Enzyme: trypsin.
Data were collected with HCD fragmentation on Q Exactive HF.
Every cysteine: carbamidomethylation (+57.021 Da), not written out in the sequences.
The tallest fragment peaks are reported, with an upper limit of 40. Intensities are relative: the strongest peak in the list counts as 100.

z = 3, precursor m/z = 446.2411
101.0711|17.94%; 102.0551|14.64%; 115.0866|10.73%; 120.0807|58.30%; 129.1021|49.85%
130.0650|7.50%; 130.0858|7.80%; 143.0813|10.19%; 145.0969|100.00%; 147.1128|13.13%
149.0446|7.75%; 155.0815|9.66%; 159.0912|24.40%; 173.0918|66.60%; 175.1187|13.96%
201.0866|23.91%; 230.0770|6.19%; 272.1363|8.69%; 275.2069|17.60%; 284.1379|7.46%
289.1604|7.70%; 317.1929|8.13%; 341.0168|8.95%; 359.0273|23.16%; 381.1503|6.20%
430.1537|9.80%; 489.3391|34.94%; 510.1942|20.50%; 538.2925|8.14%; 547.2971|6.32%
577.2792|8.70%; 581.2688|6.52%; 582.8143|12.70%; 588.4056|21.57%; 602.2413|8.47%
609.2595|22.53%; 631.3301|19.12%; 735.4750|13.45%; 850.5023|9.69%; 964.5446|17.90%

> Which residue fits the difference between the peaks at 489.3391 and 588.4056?
The step is 99.0665; valine (V) has residue mass 99.0684 and matches it.

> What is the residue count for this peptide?
It has 12 residues.

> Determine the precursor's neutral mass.
It comes to 1335.701 Da, via (m/z − 1.00728) × 3.

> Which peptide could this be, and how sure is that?
TAAENDFVTLKK (prob. 99%)

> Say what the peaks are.
102.0551: immonium E
115.0866: int. AA-CO
120.0807: immonium F
129.1021: y1-H2O
130.0858: y1-NH3
143.0813: int. AA
145.0969: a2
147.1128: y1
155.0815: b2-H2O
173.0918: b2
201.0866: int. AE
230.0770: int. ND
275.2069: y2
430.1537: int. AEND
489.3391: y4
538.2925: y9-H2O^2
547.2971: y9^2
582.8143: y10^2
588.4056: y5
602.2413: b6
735.4750: y6
850.5023: y7
964.5446: y8

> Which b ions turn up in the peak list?
b2 and b6.